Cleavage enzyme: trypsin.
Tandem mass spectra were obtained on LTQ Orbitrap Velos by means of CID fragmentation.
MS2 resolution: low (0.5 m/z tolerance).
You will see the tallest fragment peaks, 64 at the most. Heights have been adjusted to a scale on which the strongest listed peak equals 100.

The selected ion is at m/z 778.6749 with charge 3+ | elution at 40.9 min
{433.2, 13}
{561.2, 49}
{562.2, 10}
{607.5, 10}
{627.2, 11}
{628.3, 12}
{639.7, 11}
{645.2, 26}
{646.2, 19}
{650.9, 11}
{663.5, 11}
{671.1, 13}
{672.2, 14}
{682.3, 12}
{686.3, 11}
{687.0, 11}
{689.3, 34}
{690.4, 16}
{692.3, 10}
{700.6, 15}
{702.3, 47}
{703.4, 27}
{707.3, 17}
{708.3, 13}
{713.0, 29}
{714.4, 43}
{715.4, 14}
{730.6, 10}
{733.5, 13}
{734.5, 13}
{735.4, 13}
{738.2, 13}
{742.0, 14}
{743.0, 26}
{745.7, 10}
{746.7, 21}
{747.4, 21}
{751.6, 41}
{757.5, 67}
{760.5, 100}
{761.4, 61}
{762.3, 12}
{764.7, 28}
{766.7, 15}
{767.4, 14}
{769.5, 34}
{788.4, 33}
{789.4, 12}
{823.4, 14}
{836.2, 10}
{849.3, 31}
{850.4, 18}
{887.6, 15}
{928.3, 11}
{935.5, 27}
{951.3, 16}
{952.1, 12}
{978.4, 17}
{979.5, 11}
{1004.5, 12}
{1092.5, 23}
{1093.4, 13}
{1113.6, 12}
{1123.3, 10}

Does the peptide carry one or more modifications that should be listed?
Yes, the peptide has oxidation on M11 and oxidation on M14.

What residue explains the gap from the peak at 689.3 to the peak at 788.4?
The peaks are 99.1 apart, matching valine (V) with residue mass 99.1.

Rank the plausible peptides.
  IGEVHDGAATM[Oxidation]DWM[Oxidation]VQEQER: 99%

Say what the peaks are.
561.2 is y(4); 562.2 is y(4) isotope; 607.5 is b(12)^2; 689.3 is y(5); 692.3 is y(10)^2; 700.6 is b(13)^2; 743.0 is y(11)^2; 788.4 is y(6); 789.4 is y(6) isotope; 823.4 is b(15)^2; 887.6 is b(16)^2; 935.5 is y(7)

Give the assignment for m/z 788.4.
The peak at m/z 788.4 is y(6): the last 6 residues (VQEQER), charge 1+.